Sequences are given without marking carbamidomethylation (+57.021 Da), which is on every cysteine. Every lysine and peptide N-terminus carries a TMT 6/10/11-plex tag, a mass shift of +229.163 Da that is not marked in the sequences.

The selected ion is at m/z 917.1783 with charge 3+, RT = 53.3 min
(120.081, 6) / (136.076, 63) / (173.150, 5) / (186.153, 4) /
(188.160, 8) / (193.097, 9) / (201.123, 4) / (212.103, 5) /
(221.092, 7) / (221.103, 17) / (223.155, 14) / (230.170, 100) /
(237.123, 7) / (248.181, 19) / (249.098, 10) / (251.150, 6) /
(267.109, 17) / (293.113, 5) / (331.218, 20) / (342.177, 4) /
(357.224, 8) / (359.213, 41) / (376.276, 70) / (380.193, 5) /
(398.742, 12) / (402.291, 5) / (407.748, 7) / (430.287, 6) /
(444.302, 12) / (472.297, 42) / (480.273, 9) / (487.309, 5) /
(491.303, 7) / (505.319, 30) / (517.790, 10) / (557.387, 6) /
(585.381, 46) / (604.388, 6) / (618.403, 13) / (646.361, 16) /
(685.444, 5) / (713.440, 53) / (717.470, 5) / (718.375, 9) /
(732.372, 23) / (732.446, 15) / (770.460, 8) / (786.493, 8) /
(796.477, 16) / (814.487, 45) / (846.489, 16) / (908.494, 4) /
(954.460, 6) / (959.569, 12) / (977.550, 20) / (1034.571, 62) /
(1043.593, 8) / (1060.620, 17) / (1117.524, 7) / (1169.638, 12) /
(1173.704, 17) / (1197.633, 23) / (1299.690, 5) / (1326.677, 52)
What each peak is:
376.276  y1 +K
505.319  y2 +E
618.403  y3 +L
732.446  y4 +N
846.489  y5 +N
959.569  y6 +L
1060.620  y7 +T
1173.704  y8 +L
359.213  b1 +E
472.297  b2 +I
585.381  b3 +L
713.440  b4 +Q
814.487  b5 +T
977.550  b6 +Y
1034.571  b7 +G
1197.633  b8 +Y
1326.677  b9 +E
732.372  b10^2+ +H
487.309  y2-H2O
1043.593  y7-NH3
796.477  b5-H2O
331.218  a1
444.302  a2
557.387  a3
685.444  a4
786.493  a5
1169.638  a8
193.097  YG-CO internal
221.092  YG internal
223.155  HI-CO internal
249.098  EH-H2O internal
251.150  HI internal
267.109  EH internal
293.113  YE internal
342.177  LNN internal
380.193  EHI internal
136.076  Imm-Y
230.170  whole tag
Candidate peptides:
* EILQTYGYEHILTLNNLEK (99%)
Chemical formula: C120[13C]8H203N27[15N]2O37
Monoisotopic mass: 2748.5104 Da
Mass error: +1.0 ppm
Matched intensity: 82%
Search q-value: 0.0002
Source protein: Vacuolar protein sorting-associated protein 33A (Vps33a, Q63615)
Protein positions: 432-450
Precursor neutral mass: 2748.513 Da
Residues whose order the peaks leave open: none

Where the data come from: Taxon: Rattus norvegicus. Recorded for this sample: material: whole brain. Protease: trypsin. Spectra were acquired by HCD fragmentation; the instrument was Orbitrap Fusion.